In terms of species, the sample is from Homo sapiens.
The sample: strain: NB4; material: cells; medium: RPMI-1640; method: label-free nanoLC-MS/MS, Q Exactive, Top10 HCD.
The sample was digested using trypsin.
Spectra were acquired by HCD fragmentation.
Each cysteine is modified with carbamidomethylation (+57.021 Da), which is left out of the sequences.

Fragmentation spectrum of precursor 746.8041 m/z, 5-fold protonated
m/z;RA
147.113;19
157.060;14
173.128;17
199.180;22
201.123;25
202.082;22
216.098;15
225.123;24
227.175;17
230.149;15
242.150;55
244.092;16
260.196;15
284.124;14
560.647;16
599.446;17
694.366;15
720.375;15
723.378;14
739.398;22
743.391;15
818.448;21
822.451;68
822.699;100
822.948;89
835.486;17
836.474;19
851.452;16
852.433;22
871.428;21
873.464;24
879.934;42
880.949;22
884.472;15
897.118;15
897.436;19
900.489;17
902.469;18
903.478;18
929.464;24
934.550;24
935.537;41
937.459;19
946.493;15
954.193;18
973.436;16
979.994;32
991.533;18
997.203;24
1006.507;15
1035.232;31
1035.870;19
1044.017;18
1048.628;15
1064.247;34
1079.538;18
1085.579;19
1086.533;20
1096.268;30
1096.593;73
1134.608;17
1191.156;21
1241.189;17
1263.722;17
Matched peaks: y1 +K at 147.113, y2 +L at 260.196, y5 +LIL at 599.446, y19++ at 1134.608, y20++ +I at 1191.156, y25+++ at 954.193, y26+++ +E at 997.203, y29+++ +PSL at 1096.268, b2 +LQ at 242.150, b27+++ at 1006.507, y14-NH3++ at 836.474, b2-NH3 at 225.123, b7-NH3 at 723.378, y29+++ 13C at 1096.593
Hits:
1. LQSNPSLEGVSHVIVDEVHERDVNTDFLLILLK at M+1 [85%]
Modifications: none
Formula: C166H270N44O53
Bonds covered: 10 of 32
Measured neutral mass: 3728.984 Da (M+1 peak)
Order not fixed by the main ion series: L1-Q2, S3-N4, P5-L7, G9-V13, V15-F27